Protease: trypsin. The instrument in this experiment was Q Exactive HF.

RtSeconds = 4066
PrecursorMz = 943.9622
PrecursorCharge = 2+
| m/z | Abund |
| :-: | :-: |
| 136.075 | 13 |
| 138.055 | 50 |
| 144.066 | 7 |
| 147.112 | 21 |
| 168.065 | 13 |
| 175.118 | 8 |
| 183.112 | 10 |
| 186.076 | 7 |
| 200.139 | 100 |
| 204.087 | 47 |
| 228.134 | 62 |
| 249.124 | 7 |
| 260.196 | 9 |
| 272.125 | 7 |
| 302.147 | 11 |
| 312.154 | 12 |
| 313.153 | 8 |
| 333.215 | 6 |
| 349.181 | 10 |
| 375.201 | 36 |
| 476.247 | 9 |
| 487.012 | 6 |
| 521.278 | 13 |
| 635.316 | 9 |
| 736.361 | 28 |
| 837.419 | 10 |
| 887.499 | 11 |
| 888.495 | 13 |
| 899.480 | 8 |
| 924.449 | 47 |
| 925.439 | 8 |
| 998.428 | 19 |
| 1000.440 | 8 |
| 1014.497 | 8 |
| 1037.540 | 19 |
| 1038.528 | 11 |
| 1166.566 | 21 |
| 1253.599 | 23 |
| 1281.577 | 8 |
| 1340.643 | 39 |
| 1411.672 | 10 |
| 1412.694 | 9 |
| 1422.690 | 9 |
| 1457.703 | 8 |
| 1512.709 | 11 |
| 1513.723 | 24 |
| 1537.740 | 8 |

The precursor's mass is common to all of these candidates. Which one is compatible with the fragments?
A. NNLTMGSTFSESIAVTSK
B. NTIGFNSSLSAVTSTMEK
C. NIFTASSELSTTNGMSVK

C

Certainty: almost certain
Fragment annotation: 147.112 (y(1)), 200.139 (a(2)), 228.134 (b(2)), 249.124 (int. FT), 333.215 (y(3)), 375.201 (b(3)), 476.247 (b(4)), 521.278 (y(5)), 635.316 (y(6)), 736.361 (y(7)), 837.419 (y(8)), 924.449 (y(9)), 1037.540 (y(10)), 1166.566 (y(11)), 1253.599 (y(12)), 1340.643 (y(13)), 1411.672 (y(14)), 1512.709 (y(15))